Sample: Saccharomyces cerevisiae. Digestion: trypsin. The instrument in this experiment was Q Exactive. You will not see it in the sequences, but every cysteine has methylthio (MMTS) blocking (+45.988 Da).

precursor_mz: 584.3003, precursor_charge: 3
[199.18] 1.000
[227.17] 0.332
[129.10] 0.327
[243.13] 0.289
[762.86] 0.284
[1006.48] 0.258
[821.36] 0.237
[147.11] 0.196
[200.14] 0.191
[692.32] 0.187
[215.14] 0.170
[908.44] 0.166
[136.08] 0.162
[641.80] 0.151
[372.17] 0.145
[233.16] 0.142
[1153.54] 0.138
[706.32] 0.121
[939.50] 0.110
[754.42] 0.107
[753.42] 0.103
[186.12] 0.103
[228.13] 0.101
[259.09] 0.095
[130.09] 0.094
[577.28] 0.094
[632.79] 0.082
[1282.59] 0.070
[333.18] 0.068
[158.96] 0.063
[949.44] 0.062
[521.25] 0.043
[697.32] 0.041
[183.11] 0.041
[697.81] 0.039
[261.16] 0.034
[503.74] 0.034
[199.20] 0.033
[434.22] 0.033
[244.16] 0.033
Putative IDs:
1) LIIEEFGKEGNSTGEK (0.99)
PTMs: none
Formula: C76H123N19O28
Calculated mass: 1749.8785 Da
Mass error: +0.3 ppm
Matched intensity: 77%
Bonds covered: 11 of 15
Order not fixed by the main ion series: G7-K8, G10-N11, G14-E15
Fragment annotation:
* 129.10 = y_1-H2O
* 130.09 = y_1-NH3
* 147.11 = y_1
* 186.12 = internal-GK
* 199.18 = a_2
* 215.14 = internal-IE-CO
* 227.17 = b_2
* 243.13 = internal-IE
* 259.09 = internal-EE
* 333.18 = y_3
* 372.17 = internal-IEE
* 434.22 = y_4
* 503.74 = y_10^2
* 521.25 = y_5
* 577.28 = y_11^2
* 632.79 = y_12-H2O^2
* 641.80 = y_12^2
* 692.32 = y_7
* 697.32 = y_13-H2O^2
* 697.81 = y_13-NH3^2
* 706.32 = y_13^2
* 762.86 = y_14^2
* 821.36 = y_8
* 1006.48 = y_10
* 1153.54 = y_11
* 1282.59 = y_12